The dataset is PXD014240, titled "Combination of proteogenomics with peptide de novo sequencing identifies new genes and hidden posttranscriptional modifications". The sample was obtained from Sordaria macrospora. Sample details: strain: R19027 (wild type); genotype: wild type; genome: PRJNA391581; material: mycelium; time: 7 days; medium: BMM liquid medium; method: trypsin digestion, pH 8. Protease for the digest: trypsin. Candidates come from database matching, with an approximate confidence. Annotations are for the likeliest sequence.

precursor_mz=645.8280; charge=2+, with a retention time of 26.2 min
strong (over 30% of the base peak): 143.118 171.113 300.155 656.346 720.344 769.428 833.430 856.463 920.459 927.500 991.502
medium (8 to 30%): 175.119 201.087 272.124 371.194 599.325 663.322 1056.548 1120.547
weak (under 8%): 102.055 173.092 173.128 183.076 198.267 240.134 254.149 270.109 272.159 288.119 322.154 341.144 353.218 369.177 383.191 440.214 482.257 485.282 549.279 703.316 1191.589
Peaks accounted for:
175.119	y1 +R
322.154	y2 +M[Oxidation]
549.279	y4 +NL
663.322	y5 +N
720.344	y6 +G
833.430	y7 +L
920.459	y8 +S
991.502	y9 +A
1120.547	y10 +E
1191.589	y11 +A
171.113	b2 +VA
300.155	b3 +E
371.194	b4 +A
485.282	y4-CH4SO
599.325	y5-CH4SO
656.346	y6-CH4SO
703.316	y6-NH3
769.428	y7-CH4SO
856.463	y8-CH4SO
927.500	y9-CH4SO
1056.548	y10-CH4SO
440.214	b5-H2O
143.118	a2
272.159	a3
173.092	AE-CO internal
183.076	AE-H2O internal
201.087	AE internal
270.109	EAS-H2O internal
272.124	AEA internal
288.119	EAS internal
102.055	imm E
Suggested sequence: VAEASLGNNLM[Oxidation]R - very strong, 99%
Modifications: oxidation on M11; Molecular formula: C52H91N17O19S; Backbone bonds with an ion: 10 of 11; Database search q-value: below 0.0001; From protein: Vesicular-fusion protein SEC17 (SMACR_02395, A0A8S8ZJ07); Residues: 184-195; Protein's organism: Sordaria macrospora; Residues the ladder does not order: N9-L10